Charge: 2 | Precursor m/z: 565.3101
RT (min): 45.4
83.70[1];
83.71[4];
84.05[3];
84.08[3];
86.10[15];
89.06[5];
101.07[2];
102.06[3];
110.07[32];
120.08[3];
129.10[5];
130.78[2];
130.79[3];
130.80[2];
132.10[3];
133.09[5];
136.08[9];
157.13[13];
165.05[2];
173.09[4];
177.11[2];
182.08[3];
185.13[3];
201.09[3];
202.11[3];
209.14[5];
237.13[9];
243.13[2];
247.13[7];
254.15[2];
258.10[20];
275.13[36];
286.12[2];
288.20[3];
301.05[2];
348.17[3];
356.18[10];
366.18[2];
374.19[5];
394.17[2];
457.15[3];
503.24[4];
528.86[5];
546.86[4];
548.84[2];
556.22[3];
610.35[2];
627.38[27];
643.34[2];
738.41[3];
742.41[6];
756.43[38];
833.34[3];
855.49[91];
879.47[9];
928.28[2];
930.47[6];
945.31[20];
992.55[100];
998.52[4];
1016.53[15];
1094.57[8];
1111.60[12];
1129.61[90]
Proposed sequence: HHVEPLERL
Assignment confidence: firm
Other candidates: none
Modifications: none
Formula: C50H80N16O14
Calculated monoisotopic mass: 1128.6040 Da
Precursor error: +1.5 ppm
Share of listed intensity explained: 71%
Bonds covered: 6 of 8
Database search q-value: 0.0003
Protein: Serpin H1 (SERPINH1, P50454)
Location: 273-281
Organism: Homo sapiens
Stretches of unproven order: P5-E7
Fragment assignments:
992.55 y(8)
855.49 y(7)
1129.61 parent
756.43 y(6)
275.13 b(2)
110.07 imm. H
627.38 y(5)
86.10 imm. L/I
356.18 b(3)-H2O
237.13 HV internal
247.13 a(2)
209.14 HV-CO internal
374.19 b(3)
503.24 b(4)
998.52 b(8)
348.17 HVE-H2O internal
738.41 y(6)-H2O
84.05 imm. E-H2O
288.20 y(2)
102.06 imm. E
132.10 y(1)
366.18 HVE internal
243.13 LE internal
610.35 y(5)-NH3

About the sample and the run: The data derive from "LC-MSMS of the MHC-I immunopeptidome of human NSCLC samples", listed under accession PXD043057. Organism of origin: Homo sapiens. Conditions of this sample: material: lung tumor tissue; clinical group: non-small cell lung carcinoma; extract: MHC class I immunoprecipitation (W6/32), eluted peptides. Prep note: protease digestion skipped. Acquisition was done on orbitrap.